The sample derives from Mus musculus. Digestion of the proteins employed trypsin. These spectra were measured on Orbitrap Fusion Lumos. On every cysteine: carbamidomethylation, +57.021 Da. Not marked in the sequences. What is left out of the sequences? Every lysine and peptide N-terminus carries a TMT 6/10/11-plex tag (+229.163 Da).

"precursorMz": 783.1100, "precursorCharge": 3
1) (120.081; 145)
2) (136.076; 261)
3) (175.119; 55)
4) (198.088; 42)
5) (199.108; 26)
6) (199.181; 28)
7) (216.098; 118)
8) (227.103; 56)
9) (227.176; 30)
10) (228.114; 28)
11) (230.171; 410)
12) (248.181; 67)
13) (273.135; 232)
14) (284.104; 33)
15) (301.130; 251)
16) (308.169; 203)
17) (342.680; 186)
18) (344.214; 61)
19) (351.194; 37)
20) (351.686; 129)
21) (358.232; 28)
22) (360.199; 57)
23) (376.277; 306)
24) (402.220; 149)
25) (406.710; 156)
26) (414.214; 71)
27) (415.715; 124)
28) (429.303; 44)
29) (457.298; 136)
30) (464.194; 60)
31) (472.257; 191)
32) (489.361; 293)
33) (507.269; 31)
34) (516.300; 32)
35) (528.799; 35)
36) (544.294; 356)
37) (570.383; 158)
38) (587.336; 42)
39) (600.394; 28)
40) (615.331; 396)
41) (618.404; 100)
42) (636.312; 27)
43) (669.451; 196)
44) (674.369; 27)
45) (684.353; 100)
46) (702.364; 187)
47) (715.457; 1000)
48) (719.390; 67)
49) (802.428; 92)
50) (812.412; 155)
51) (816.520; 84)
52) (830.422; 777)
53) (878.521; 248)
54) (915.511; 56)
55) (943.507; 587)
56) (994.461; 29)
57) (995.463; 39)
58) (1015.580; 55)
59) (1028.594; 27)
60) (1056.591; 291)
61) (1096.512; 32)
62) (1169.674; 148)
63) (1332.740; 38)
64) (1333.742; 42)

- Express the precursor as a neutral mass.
  2346.308 Da, found by subtracting 1.00728 from the m/z and multiplying the difference by 3.

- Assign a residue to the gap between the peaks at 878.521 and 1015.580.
  A difference of 137.059 is observed; it matches histidine (H), residue mass 137.059.

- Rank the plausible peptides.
  GDAAASQLILYHYPELK (very strong, 99%)

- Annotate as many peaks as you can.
  376.277 [y1] | 489.361 [y2] | 618.404 [y3] | 715.457 [y4] | 358.232 [y4^2] | 878.521 [y5] | 1015.580 [y6] | 402.220 [b2] | 544.294 [b4] | 615.331 [b5] | 702.364 [b6] | 830.422 [b7] | 943.507 [b8] | 1056.591 [b9] | 1169.674 [b10] | 1332.740 [b11] | 600.394 [y3-H2O] | 684.353 [b6-H2O] | 812.412 [b7-H2O] | 516.300 [a4] | 587.336 [a5] | 674.369 [a6] | 802.428 [a7] | 915.511 [a8] | 1028.594 [a9] | 198.088 [int SQ-H2O] | 199.108 [int PE-CO] | 199.181 [int LI-CO] | 216.098 [int SQ] | 227.103 [int PE] | 227.176 [int LI] | 273.135 [int YH-CO] | 301.130 [int YH] | 414.214 [int LYH] | 464.194 [int YHY] | 136.076 [immonium Y] | 230.171 [intact tag] | 1333.742 [b11 M+1]

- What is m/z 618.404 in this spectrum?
  That peak, m/z 618.404, is y3: the last 3 residues (ELK), charge 1+.

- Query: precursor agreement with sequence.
  The deviation from the calculated m/z of 783.1069 is +3.9 ppm.